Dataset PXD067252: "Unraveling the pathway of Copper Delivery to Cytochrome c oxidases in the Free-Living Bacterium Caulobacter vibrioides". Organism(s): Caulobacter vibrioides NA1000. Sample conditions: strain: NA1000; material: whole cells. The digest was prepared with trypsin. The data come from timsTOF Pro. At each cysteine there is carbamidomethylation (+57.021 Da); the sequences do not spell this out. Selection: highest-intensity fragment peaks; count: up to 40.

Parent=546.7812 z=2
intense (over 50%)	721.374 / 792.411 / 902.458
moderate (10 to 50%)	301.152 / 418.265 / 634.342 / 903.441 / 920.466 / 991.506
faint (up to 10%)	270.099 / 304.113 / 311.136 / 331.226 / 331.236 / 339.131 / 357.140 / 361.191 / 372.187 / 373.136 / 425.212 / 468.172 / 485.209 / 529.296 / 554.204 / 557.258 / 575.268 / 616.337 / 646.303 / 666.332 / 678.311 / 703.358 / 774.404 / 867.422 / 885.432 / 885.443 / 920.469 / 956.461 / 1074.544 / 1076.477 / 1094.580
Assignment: TAQASSESLAK
Confidence in the match: high
Molecular formula: C44H77N13O19
Theoretical neutral mass: 1091.5459 Da
Intensity explained: 74%
Cleavages seen: 7 of 10
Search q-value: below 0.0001
Source protein: K(+)-insensitive pyrophosphate-energized proton pump (hppA, Q9A8J0)
Protein's organism: Caulobacter vibrioides
Precursor neutral mass: 1091.548 Da
Order taken from the database: S6-E7, L9-K11
Marked peaks: 301.152 b3; 304.113 SSE internal; 331.236 y3; 361.191 y7^2; 372.187 b4; 418.265 y4; 529.296 y5-H2O; 616.337 y6-H2O; 634.342 y6; 703.358 y7-H2O; 721.374 y7; 774.404 y8-H2O; 792.411 y8; 902.458 y9-H2O; 903.441 y9-NH3; 920.469 y9; 991.506 y10